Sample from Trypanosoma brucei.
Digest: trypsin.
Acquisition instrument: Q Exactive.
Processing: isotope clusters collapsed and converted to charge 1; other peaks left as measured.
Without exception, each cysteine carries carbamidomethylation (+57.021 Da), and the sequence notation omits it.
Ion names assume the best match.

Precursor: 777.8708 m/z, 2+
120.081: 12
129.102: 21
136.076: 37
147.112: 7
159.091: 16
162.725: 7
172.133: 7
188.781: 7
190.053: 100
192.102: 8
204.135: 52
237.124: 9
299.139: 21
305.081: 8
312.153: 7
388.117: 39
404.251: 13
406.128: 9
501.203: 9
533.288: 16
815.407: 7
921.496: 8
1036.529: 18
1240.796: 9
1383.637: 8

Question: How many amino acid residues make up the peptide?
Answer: Peptide length = 13 residues.

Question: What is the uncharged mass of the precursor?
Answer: A neutral mass of 1553.727 Da follows from (m/z − 1.00728) × 2.

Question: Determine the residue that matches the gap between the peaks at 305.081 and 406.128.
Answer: Observed difference: 101.047. Matching residue: threonine (T). Residue mass: 101.048.

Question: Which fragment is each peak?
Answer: y1 (147.112), y2 (204.135), y4 (404.251), y5 (533.288), y8 (921.496), y9 (1036.529), b1 (190.053), b2 (305.081), b3 (406.128), y1-H2O (129.102), b3-H2O (388.117), b4-H2O (501.203), immonium F (120.081)

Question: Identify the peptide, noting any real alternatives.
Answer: (+42.01)-M(+15.99)DTIDQFLETVGK [almost certain, 99%]